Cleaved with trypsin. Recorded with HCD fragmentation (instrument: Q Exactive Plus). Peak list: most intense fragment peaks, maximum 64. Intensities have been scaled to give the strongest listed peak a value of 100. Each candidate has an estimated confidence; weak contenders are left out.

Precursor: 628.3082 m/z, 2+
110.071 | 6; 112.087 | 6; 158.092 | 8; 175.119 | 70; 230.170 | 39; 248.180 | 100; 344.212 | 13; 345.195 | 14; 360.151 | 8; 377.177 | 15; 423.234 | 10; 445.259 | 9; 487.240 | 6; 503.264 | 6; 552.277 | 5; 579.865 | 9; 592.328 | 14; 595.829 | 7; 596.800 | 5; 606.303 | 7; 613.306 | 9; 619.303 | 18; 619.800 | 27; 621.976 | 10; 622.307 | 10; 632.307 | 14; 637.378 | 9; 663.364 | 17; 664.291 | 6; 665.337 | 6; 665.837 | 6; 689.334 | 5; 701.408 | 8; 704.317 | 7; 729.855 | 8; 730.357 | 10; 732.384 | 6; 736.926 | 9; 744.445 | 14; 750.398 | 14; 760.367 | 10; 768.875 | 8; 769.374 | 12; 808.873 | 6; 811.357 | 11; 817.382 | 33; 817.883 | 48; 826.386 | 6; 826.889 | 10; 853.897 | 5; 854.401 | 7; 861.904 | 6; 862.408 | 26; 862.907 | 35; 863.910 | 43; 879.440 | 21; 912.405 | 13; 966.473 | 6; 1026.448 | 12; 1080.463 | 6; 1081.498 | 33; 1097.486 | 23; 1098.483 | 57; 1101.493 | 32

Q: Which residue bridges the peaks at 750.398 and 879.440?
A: The residue mass of glutamate (E) is 129.043, which matches the gap of 129.042.

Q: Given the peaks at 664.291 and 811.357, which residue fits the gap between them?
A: The interval measures 147.066 and matches phenylalanine (F), residue mass 147.068.

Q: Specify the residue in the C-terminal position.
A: Arginine (R).

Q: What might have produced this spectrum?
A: [+229.1629]-NTFASESDR
Confidence: near certain, 99%
Next best: none found

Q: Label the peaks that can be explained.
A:
imm R-NH3 112.087
y1-NH3 158.092
y1 175.119
whole tag 230.170
b1 344.212
y3-NH3 360.151
y3 377.177
b2 445.259
b3 592.328
precursor-H2O 2+ 619.303
precursor-NH3 2+ 619.800
b4 663.364
y6 664.291
b5-H2O 732.384
b5 750.398
y7 811.357
b6-NH3 862.408
b6 879.440
y8 912.405
b7 966.473
b8 1081.498

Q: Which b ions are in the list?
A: b1, b2, b3, b4, b5, b6, b7 and b8.